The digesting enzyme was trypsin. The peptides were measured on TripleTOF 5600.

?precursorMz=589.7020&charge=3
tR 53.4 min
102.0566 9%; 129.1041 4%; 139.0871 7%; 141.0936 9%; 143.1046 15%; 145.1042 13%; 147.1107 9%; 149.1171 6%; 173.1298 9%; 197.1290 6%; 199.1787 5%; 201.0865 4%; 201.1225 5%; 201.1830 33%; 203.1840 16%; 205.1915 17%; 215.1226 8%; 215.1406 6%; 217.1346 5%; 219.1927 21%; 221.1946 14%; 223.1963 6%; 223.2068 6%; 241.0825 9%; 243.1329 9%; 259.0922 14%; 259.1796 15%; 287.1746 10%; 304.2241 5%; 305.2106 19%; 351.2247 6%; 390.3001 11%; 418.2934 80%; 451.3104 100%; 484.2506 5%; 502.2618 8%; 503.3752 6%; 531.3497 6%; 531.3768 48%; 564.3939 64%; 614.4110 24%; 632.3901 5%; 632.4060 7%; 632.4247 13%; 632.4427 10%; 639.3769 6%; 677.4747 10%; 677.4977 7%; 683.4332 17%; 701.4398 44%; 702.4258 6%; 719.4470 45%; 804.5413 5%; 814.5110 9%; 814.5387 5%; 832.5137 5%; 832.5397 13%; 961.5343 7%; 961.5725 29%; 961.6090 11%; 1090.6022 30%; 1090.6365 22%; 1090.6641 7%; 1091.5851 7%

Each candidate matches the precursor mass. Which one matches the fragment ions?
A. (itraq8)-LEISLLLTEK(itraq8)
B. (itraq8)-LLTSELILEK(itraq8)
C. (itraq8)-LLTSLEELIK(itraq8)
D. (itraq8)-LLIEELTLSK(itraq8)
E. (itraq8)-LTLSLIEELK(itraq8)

Answer: C

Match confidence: 99%
Ions assigned:
| m/z | ion |
|---|---|
| 201.1225 | int. SL |
| 243.1329 | int. LE |
| 259.0922 | int. EE |
| 305.2106 | intact tag |
| 390.3001 | a(1) |
| 418.2934 | b(1) |
| 451.3104 | y(1) |
| 503.3752 | a(2) |
| 531.3768 | b(2) |
| 564.3939 | y(2) |
| 614.4110 | b(3)-H2O |
| 632.4247 | b(3) |
| 677.4977 | y(3) |
| 701.4398 | b(4)-H2O |
| 719.4470 | b(4) |
| 804.5413 | a(5) |
| 814.5387 | b(5)-H2O |
| 832.5397 | b(5) |
| 961.5725 | b(6) |
| 1090.6365 | b(7) |